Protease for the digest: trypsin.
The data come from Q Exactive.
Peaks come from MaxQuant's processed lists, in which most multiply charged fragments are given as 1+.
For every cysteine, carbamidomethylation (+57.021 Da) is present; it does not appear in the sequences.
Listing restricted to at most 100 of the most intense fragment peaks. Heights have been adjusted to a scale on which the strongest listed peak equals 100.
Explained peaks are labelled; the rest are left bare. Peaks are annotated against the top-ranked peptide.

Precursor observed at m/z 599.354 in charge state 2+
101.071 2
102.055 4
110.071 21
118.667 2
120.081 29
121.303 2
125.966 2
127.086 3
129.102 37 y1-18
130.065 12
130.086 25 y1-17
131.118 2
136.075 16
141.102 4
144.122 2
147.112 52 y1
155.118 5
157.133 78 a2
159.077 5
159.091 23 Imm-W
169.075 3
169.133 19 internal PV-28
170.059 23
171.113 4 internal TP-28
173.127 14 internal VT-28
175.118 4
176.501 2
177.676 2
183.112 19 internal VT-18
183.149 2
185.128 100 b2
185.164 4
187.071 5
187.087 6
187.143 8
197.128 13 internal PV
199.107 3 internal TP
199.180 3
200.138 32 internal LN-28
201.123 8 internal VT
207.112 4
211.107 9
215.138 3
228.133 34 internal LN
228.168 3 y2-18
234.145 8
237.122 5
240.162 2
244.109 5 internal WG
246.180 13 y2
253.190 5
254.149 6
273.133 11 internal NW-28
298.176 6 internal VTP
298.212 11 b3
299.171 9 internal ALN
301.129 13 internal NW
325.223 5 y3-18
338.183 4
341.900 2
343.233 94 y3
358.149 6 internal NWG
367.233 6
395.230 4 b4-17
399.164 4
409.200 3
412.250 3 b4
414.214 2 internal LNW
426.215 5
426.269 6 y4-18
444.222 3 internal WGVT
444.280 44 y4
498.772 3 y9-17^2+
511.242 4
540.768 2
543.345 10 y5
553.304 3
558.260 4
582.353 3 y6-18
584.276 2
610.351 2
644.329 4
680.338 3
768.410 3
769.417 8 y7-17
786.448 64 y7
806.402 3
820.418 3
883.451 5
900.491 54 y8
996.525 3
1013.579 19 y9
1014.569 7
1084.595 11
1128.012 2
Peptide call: LALNWGVTPVK 0.99
Monoisotopic mass: 1196.6917 Da | Explained intensity: 74% | Residues the ladder does not order: L1-A2, W5-G6